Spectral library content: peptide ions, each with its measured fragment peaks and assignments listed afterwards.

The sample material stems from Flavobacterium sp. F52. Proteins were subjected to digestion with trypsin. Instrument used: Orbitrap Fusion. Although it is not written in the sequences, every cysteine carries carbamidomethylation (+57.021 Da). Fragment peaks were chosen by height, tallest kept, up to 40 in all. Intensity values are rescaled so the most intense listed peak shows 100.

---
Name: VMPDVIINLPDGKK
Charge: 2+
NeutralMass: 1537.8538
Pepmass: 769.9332
peak_list:
- [1308.7540, 5, "y12"]
- [1002.5268, 4]
- [999.6114, 3]
- [998.5896, 3]
- [997.6016, 14, "y9"]
- [884.5201, 14, "y8"]
- [772.8898, 3]
- [771.9108, 28]
- [762.8932, 9]
- [762.4160, 6]
- [762.4092, 8]
- [761.9212, 5]
- [761.8768, 4]
- [753.8996, 3]
- [721.9130, 3]
- [720.3973, 10, "y13^2"]
- [713.8801, 6]
- [701.4152, 4]
- [668.3115, 6]
- [657.3904, 5, "y6"]
- [654.8784, 100, "y12^2"]
- [639.3633, 10]
- [619.8243, 3]
- [606.8581, 3]
- [588.3334, 3]
- [557.3043, 3]
- [556.2811, 4]
- [548.8419, 3, "y10^2"]
- [544.3094, 12, "y5"]
- [543.2726, 4]
- [538.3251, 3, "int(PDVII)"]
- [532.2820, 3]
- [510.3349, 4]
- [430.1918, 7]
- [425.2442, 6]
- [413.2013, 6]
- [397.2402, 3]
- [372.1688, 3]
- [312.1540, 7, "int(PDV)"]
- [298.2136, 4]
Confidence: near certain, 99%

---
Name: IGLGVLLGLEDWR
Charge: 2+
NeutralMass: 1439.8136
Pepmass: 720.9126
peak_list:
- [1157.6257, 13, "y10"]
- [1101.5989, 2]
- [1100.6096, 3, "y9"]
- [1001.5388, 65, "y8"]
- [934.4708, 3]
- [888.4534, 68, "y7"]
- [775.3701, 100, "y6"]
- [723.4627, 4, "b8"]
- [718.3470, 15, "y5"]
- [712.4025, 8, "parent-17^2"]
- [711.9047, 8, "parent-18^2"]
- [667.4658, 6]
- [666.4523, 10, "b7"]
- [664.3674, 3, "y12^2"]
- [638.4555, 6, "a7"]
- [635.8560, 3, "y11^2"]
- [621.4285, 2]
- [610.3967, 2]
- [605.2653, 14, "y4"]
- [553.3669, 24, "b6"]
- [535.3588, 3, "b6-18"]
- [526.3689, 3]
- [525.3754, 13, "a6"]
- [508.3507, 5]
- [501.7753, 4]
- [476.2229, 5, "y3"]
- [454.3018, 5]
- [440.2841, 29, "b5"]
- [413.2427, 3]
- [412.2905, 19, "a5"]
- [409.2822, 4]
- [395.2665, 2]
- [383.2632, 4, "int(LGVL)"]
- [361.1977, 25, "y2"]
- [355.2686, 2]
- [341.2178, 10, "b4"]
- [327.2007, 16, "int(GLGV)"]
- [299.2081, 6]
- [284.2004, 2, "b3"]
- [225.1616, 2]
Confidence: near certain, 99%

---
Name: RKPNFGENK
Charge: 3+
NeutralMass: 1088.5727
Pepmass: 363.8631
peak_list:
- [829.4263, 43, "b7"]
- [700.3841, 49, "b6"]
- [683.3615, 37, "b6-17"]
- [625.3428, 27]
- [594.2927, 56, "y5"]
- [496.2957, 75, "b4"]
- [496.2920, 68]
- [489.2491, 31]
- [480.2712, 45]
- [479.3003, 32]
- [479.2745, 83, "b4-17"]
- [463.7274, 25, "b8-17^2"]
- [455.2220, 36]
- [451.2831, 23]
- [447.2182, 100, "y4"]
- [441.7327, 26]
- [441.2245, 22]
- [437.2170, 36]
- [415.2208, 64, "b7^2"]
- [401.2164, 78]
- [392.7112, 26]
- [385.2148, 24]
- [383.7015, 32]
- [377.2108, 29]
- [354.2609, 35, "a3"]
- [352.1823, 29]
- [350.6974, 38, "b6^2"]
- [342.6812, 25]
- [340.5119, 34]
- [338.1455, 24]
- [337.1212, 26]
- [328.1876, 28]
- [322.1886, 29, "b5^2"]
- [311.1925, 32]
- [311.1835, 26]
- [308.6856, 34]
- [308.1895, 70]
- [299.6876, 24]
- [268.1776, 25, "b2-17"]
- [261.1577, 37, "y2"]
Confidence: near certain, 98%